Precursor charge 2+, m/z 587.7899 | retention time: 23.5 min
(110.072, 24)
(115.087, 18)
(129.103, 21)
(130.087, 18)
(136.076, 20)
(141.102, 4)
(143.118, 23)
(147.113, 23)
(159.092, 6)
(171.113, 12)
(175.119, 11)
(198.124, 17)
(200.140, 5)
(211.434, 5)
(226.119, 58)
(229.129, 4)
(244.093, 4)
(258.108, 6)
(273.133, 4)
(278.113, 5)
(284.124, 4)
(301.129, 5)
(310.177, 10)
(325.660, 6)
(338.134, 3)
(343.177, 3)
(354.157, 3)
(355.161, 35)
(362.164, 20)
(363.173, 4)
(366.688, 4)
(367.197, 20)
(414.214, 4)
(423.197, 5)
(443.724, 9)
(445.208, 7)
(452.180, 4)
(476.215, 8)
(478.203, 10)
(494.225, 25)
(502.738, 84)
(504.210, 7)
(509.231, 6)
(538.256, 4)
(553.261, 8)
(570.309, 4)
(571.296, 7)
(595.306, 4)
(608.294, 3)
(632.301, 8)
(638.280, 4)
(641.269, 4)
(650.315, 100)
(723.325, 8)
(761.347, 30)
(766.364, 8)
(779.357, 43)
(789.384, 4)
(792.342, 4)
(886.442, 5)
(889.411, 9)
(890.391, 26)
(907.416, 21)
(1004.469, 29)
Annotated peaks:
650.315 y6
502.738 y9^2
226.119 internal PQ
779.357 y7
355.161 internal PQE
761.347 y7-H2O
1004.469 y9
890.391 y8-NH3
494.225 y9-NH3^2
147.113 y1
143.118 a2
129.103 y1-H2O
907.416 y8
367.197 y3
136.076 immonium Y
130.087 y1-NH3
198.124 internal PQ-CO
171.113 b2
310.177 y2
889.411 y8-H2O
632.301 y6-H2O
553.261 y5
445.208 y8-H2O^2
504.210 internal PGEGY
325.660 y6^2
258.108 internal QE
538.256 y10^2
638.280 internal PQEPGE
244.093 internal GEG
284.124 internal EPG
Sequence: VAPQEPGEGYK
Match probability: 99%
Modifications: none | Molecular formula: C52H79N13O18 | Monoisotopic mass: 1173.5666 Da | Precursor error: -1.2 ppm | Share of listed intensity explained: 75% | Bond coverage: 9 of 10 | Protein match: Elongation factor G (fusA, Q18CF4) | Location: 511-521 | Species: Clostridioides difficile | Neutral mass: 1173.565 Da | Stretches of unproven order: G7-E8

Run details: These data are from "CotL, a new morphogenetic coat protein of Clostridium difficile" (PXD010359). The sample was prepared from Clostridioides difficile 630. The digesting enzyme was trypsin. Spectra from Q Exactive HF, fragmentation method HCD.